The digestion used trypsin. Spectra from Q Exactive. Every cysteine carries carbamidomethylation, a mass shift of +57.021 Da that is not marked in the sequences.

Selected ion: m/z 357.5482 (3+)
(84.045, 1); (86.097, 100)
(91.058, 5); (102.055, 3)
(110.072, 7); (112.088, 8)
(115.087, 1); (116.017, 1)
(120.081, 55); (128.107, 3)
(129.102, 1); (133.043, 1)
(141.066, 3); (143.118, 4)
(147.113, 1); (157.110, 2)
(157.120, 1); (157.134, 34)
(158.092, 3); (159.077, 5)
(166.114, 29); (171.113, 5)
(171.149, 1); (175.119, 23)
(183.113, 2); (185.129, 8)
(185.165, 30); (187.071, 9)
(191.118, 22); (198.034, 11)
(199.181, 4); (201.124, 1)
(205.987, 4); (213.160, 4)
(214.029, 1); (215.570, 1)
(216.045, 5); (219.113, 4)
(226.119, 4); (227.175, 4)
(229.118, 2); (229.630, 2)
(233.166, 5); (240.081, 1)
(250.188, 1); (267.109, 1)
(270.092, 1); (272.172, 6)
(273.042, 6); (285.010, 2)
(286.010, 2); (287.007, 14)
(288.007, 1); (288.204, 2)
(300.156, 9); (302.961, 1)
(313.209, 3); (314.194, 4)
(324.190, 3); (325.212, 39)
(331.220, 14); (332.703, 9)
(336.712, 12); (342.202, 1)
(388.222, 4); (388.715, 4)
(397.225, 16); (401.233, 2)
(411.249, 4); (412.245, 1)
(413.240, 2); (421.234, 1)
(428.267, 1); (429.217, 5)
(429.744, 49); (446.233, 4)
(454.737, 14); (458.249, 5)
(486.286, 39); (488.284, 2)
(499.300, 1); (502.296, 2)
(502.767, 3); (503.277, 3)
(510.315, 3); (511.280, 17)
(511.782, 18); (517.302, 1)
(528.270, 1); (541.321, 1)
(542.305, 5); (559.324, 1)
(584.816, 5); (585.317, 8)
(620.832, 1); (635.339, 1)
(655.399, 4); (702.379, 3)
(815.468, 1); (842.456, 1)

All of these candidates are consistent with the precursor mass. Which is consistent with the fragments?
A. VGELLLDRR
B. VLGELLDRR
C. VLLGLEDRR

B
How many b and y ions does each candidate match? 6 for A, 8 for B and 6 for C.

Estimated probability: 99%
Assignments:
mz,ion
84.045,imm(E-H2O)
86.097,imm(L/I)
102.055,imm(E)
112.088,imm(R-NH3)
143.118,LG-CO internal
157.110,y1-H2O
158.092,y1-NH3
159.077,GE-CO internal
166.114,y2++
171.113,LG internal
175.119,y1
185.165,a2
187.071,GE internal
199.181,LL-CO internal
201.124,LD-CO internal
213.160,b2
227.175,LL internal
229.118,LD internal
300.156,LGE internal
313.209,y2-H2O
314.194,y2-NH3
331.220,y2
336.712,y5++
342.202,LLD internal
401.233,y6++
413.240,LGEL internal
421.234,y7-NH3++
429.217,y3-NH3
429.744,y7++
486.286,y8++
541.321,y4-H2O
542.305,y4-NH3